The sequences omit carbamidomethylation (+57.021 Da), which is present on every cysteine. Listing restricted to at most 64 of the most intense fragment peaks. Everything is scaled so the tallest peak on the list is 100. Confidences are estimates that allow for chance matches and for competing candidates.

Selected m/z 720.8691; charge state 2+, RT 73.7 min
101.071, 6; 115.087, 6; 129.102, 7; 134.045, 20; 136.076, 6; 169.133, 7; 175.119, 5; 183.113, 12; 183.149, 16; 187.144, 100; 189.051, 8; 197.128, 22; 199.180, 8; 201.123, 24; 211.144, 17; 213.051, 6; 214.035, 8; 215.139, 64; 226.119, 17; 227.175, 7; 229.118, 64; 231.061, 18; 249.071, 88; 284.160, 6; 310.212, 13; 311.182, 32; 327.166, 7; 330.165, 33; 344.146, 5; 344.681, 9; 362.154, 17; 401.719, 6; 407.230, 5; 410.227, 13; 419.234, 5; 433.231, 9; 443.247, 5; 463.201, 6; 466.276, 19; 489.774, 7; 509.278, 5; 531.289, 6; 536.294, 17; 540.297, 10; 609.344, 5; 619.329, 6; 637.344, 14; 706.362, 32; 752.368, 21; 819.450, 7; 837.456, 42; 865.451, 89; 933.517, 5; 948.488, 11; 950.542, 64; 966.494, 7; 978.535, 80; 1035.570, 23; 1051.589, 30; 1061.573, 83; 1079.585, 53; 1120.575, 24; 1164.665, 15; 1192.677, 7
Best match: GPRPQTS[Formyl]LLTLDD
Confidence: 75%
Runners-up: GPRPQTSLLT[Formyl]LDD - 10%; none of these - 15%
The peaks do not settle the modification site.
Measured neutral mass: 1439.724 Da
Labelled peaks (first sequence): 101.071 imm. Q | 134.045 y1+ | 187.144 internal-LT-CO | 197.128 internal-LT-H2O | 199.180 internal-LL-CO | 201.123 internal-S[Formyl]L-CO | 215.139 internal-LT | 226.119 internal-PQ | 227.175 internal-LL | 229.118 internal-S[Formyl]L | 231.061 y2-H2O+ | 249.071 y2+ | 311.182 b3+ | 327.166 internal-PQT | 330.165 internal-TS[Formyl]L | 344.146 y3-H2O+ | 362.154 y3+ | 433.231 b8++ | 443.247 internal-TS[Formyl]LL | 463.201 y4+ | 489.774 b9++ | 531.289 b10-H2O++ | 536.294 b5+ | 540.297 b10++ | 609.344 a6+ | 619.329 b6-H2O+ | 637.344 b6+ | 752.368 b7+ | 837.456 a8+ | 865.451 b8+ | 950.542 a9+ | 978.535 b9+ | 1051.589 a10+ | 1061.573 b10-H2O+ | 1079.585 b10+ | 1192.677 b11+

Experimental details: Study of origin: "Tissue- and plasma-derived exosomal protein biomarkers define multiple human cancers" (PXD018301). Species listed for the study: Homo sapiens and Mus musculus. Conditions of this sample: strain: Pan02 (pancreatic cancer cell line); material: exosomes from cell culture supernatant; extract: sequential ultracentrifugation, tryptic digest. Proteins were cut into peptides with trypsin. Note that fragmentation was by HCD.